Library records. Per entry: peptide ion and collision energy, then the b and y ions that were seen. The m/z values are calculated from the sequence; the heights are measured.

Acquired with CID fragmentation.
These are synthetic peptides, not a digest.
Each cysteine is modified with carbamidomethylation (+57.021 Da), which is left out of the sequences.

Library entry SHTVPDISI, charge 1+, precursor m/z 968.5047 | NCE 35
1. 326.146:181 b3
2. 332.218:19 y3
3. 425.214:330 b4
4. 447.245:5 y4
5. 522.267:13 b5
6. 544.298:999 y5
7. 637.294:131 b6
8. 643.366:151 y6
9. 744.414:62 y7
10. 750.378:692 b7
11. 837.410:286 b8
12. 881.473:17 y8

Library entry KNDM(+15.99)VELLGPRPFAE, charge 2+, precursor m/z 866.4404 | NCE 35
1. 243.145:2 b2
2. 358.172:54 b3
3. 366.166:5 y3
4. 387.201:3 y7 2+
5. 463.219:63 y4
6. 480.247:2 b8 2+
7. 500.285:1 y9 2+
8. 505.208:15 b4
9. 557.284:3 b10 2+
10. 604.276:38 b5
11. 614.340:5 y11 2+
12. 619.320:21 y5
13. 635.335:23 b11 2+
14. 683.861:5 b12 2+
15. 687.858:9 y12 2+
16. 716.373:297 y6
17. 733.319:62 b6
18. 757.395:63 b13 2+
19. 773.394:999 y7
20. 792.914:142 b14 2+
21. 802.393:58 y14 2+
22. 846.403:55 b7
23. 886.478:338 y8
24. 959.487:238 b8
25. 999.562:318 y9
26. 1016.508:69 b9
27. 1113.561:5 b10
28. 1128.605:318 y10
29. 1227.673:132 y11
30. 1269.662:67 b11
31. 1366.715:1 b12
32. 1374.709:140 y12
33. 1489.736:85 y13
34. 1513.783:1 b13
35. 1584.820:1 b14
36. 1603.778:95 y14

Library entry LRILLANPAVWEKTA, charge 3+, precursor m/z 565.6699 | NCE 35
1. 191.103:54 y2
2. 192.142:4 b3 2+
3. 270.192:6 b2
4. 305.226:2 b5 2+
5. 317.663:56 y5 2+
6. 319.198:54 y3
7. 340.745:19 b6 2+
8. 367.198:131 y6 2+
9. 383.277:7 b3
10. 397.766:104 b7 2+
11. 402.716:2 y7 2+
12. 446.292:237 b8 2+
13. 448.240:138 y4
14. 451.243:432 y8 2+
15. 481.811:599 b9 2+
16. 496.361:62 b4
17. 508.264:62 y9 2+
18. 531.345:880 b10 2+
19. 543.783:55 y10 2+
20. 600.325:15 y11 2+
21. 609.445:28 b5
22. 624.385:123 b11 2+
23. 634.320:794 y5
24. 680.482:84 b6
25. 688.906:235 b12 2+
26. 713.409:2 y13 2+
27. 733.388:465 y6
28. 752.954:711 b13 2+
29. 791.459:29 y14 2+
30. 794.525:425 b7
31. 803.477:999 b14 2+
32. 804.425:231 y7
33. 891.577:1 b8
34. 901.478:76 y8
35. 962.615:98 b9
36. 1015.521:7 y9
37. 1061.683:60 b10
38. 1086.558:1 y10
39. 1199.642:1 y11
40. 1247.762:5 b11
41. 1376.805:8 b12

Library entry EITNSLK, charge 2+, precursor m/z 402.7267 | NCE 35
1. 147.113:902 y1
2. 231.140:4 y4 2+
3. 243.134:108 b2
4. 260.197:277 y2
5. 281.663:183 y5 2+
6. 338.205:8 y6 2+
7. 344.182:8 b3
8. 347.229:410 y3
9. 458.225:3 b4
10. 461.272:544 y4
11. 545.257:131 b5
12. 562.320:999 y5
13. 658.341:15 b6
14. 675.404:2 y6

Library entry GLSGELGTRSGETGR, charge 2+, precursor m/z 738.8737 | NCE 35
1. 232.140:20 y2
2. 258.145:26 b3
3. 315.166:21 b4
4. 333.188:574 y3
5. 432.220:17 y8 2+
6. 436.235:5 b9 2+
7. 444.209:81 b5
8. 460.731:78 y9 2+
9. 462.231:33 y4
10. 479.751:2 b10 2+
11. 517.273:999 y10 2+
12. 519.252:121 y5
13. 557.293:38 b6
14. 572.783:29 b12 2+
15. 581.794:38 y11 2+
16. 606.284:402 y6
17. 610.305:98 y12 2+
18. 614.314:34 b7
19. 623.307:24 b13 2+
20. 653.821:153 y13 2+
21. 710.363:45 y14 2+
22. 715.362:128 b8
23. 762.385:10 y7
24. 863.433:11 y8
25. 871.463:219 b9
26. 920.454:32 y9
27. 958.495:75 b10
28. 1015.517:74 b11
29. 1033.538:41 y10
30. 1144.559:953 b12
31. 1162.581:19 y11
32. 1219.603:11 y12
33. 1245.607:55 b13
34. 1302.628:205 b14
35. 1306.635:2 y13

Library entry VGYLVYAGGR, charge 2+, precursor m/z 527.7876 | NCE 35
1. 157.097:10 b2
2. 175.119:31 y1
3. 232.140:46 y2
4. 262.135:1 y5 2+
5. 289.162:327 y3
6. 311.669:3 y6 2+
7. 320.160:301 b3
8. 360.199:354 y4
9. 368.211:5 y7 2+
10. 433.245:692 b4
11. 449.743:213 y8 2+
12. 478.253:8 y9 2+
13. 523.262:838 y5
14. 532.313:83 b5
15. 622.331:999 y6
16. 695.376:220 b6
17. 735.415:364 y7
18. 766.413:223 b7
19. 823.435:42 b8
20. 880.456:15 b9
21. 898.478:74 y8
22. 955.500:62 y9

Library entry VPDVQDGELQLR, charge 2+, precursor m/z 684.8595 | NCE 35
1. 197.128:3 b2
2. 288.203:43 y2
3. 312.155:170 b3
4. 358.208:1 y6 2+
5. 411.224:85 b4
6. 416.262:72 y3
7. 479.751:13 y8 2+
8. 529.285:158 y9 2+
9. 529.346:158 y4
10. 539.282:76 b5
11. 586.799:3 y10 2+
12. 635.325:999 y11 2+
13. 654.309:196 b6
14. 658.388:30 y5
15. 711.331:4 b7
16. 715.410:360 y6
17. 830.437:291 y7
18. 840.373:42 b8
19. 953.457:26 b9
20. 958.495:384 y8
21. 1057.564:120 y9
22. 1081.516:28 b10
23. 1172.591:165 y10
24. 1194.600:15 b11
25. 1269.643:27 y11

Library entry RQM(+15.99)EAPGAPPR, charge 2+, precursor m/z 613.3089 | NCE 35
1. 175.119:20 y1
2. 249.145:41 y5 2+
3. 272.172:104 y2
4. 333.190:27 y7 2+
5. 365.171:23 b6 2+
6. 369.224:319 y3
7. 393.682:67 b7 2+
8. 432.202:56 b3
9. 440.262:77 y4
10. 497.283:244 y5
11. 526.253:142 b10 2+
12. 535.258:320 y10 2+
13. 561.245:722 b4
14. 594.336:474 y6
15. 632.282:245 b5
16. 665.373:999 y7
17. 729.335:12 b6
18. 786.356:42 b7
19. 794.416:241 y8
20. 857.393:667 b8
21. 941.451:73 y9
22. 954.446:47 b9
23. 1051.499:86 b10
24. 1069.510:209 y10

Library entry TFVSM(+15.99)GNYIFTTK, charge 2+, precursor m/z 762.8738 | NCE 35
1. 248.160:41 y2
2. 249.123:183 b2
3. 348.192:120 b3
4. 349.208:208 y3
5. 386.716:2 y6 2+
6. 435.224:25 b4
7. 472.248:4 y8 2+
8. 496.277:459 y4
9. 545.766:136 y9 2+
10. 582.259:58 b5
11. 589.282:192 y10 2+
12. 609.361:205 y5
13. 638.816:817 y11 2+
14. 639.281:817 b6
15. 712.350:62 y12 2+
16. 772.424:107 y6
17. 886.467:94 y7
18. 916.387:74 b8
19. 943.488:628 y8
20. 1029.471:203 b9
21. 1090.524:245 y9
22. 1176.539:136 b10
23. 1177.556:999 y10
24. 1276.624:276 y11
25. 1277.587:147 b11
26. 1378.635:32 b12
27. 1423.693:1 y12